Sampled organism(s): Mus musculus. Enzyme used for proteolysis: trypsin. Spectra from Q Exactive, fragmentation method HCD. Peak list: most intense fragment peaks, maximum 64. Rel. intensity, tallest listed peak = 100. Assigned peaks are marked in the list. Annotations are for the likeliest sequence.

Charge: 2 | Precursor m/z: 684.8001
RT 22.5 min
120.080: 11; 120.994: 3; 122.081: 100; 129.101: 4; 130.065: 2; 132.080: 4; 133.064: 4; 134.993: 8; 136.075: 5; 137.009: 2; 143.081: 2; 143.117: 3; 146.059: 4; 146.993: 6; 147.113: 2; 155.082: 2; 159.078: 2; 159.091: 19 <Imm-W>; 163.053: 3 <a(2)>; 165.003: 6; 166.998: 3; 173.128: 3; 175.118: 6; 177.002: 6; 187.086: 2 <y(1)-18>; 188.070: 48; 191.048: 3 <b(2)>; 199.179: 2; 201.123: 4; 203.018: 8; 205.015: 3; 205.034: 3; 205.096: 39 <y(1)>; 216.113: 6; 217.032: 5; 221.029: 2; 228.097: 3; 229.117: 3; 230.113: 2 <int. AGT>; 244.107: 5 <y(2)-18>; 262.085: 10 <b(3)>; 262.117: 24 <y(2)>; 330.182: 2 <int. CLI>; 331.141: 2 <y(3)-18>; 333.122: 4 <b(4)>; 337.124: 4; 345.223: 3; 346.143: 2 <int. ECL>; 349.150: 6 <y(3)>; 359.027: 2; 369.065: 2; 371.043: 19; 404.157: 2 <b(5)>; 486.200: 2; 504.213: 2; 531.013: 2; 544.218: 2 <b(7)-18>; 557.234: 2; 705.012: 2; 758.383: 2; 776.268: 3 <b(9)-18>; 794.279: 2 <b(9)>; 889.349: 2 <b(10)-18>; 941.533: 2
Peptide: SCAAAGTECLISGW [near certain]
Modified residues: none; Precursor error: +0.5 ppm; Cleavages seen: 8 of 13; Species: Sus scrofa; Residues the ladder does not order: S1-C2, G6-C9